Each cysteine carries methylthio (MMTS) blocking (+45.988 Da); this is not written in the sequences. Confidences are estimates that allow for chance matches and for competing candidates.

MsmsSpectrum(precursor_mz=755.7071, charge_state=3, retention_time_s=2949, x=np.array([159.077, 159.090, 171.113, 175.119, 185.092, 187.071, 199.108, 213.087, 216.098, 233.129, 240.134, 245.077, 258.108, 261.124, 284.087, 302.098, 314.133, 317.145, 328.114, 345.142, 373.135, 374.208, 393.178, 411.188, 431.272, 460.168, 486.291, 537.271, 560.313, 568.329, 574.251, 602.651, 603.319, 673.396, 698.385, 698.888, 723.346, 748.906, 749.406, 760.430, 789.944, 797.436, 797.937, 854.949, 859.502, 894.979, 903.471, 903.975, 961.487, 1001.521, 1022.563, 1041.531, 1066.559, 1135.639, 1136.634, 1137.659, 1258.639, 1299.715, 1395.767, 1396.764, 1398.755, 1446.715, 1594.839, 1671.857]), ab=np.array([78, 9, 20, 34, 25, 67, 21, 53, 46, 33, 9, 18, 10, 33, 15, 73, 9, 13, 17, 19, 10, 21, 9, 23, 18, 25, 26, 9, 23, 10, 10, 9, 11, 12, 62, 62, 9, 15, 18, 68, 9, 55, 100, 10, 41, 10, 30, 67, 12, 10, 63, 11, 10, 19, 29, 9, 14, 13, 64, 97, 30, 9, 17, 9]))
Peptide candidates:
1. SAGEDPDPTPYLYVSLEQKR [99%]
Modifications: none
Elemental formula: C100H153N25O35
Intensity explained: 65%
Backbone bonds with an ion: 16 of 19
Species: Diaphorina citri
Order not shown by the fragments: S1-A2, P10-Y11, Q18-K19
Annotated peaks: 159.077 b2; 175.119 y1; 216.098 b3; 258.108 int(AGE); 284.087 int(GED-H2O); 302.098 int(GED); 314.133 int(DPT); 317.145 a4; 328.114 int(DPD); 345.142 b4; 373.135 int(AGED); 374.208 int(PYL); 411.188 int(PDPT); 431.272 y3; 460.168 b5; 537.271 int(PYLY); 560.313 y4; 568.329 y9++; 673.396 y5; 698.385 y11++; 698.888 y11++ isotope; 748.906 y12++; 749.406 y12++ isotope; 760.430 y6; 797.436 y13++; 797.937 y13++ isotope; 854.949 y14++; 859.502 y7; 903.471 y15++; 1022.563 y8; 1135.639 y9; 1395.767 y11; 1396.764 y11 isotope

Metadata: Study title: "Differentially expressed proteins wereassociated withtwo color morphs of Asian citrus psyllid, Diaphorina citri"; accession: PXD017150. Material from Diaphorina citri was analysed. The proteins had been digested by trypsin. Instrument used: Q Exactive.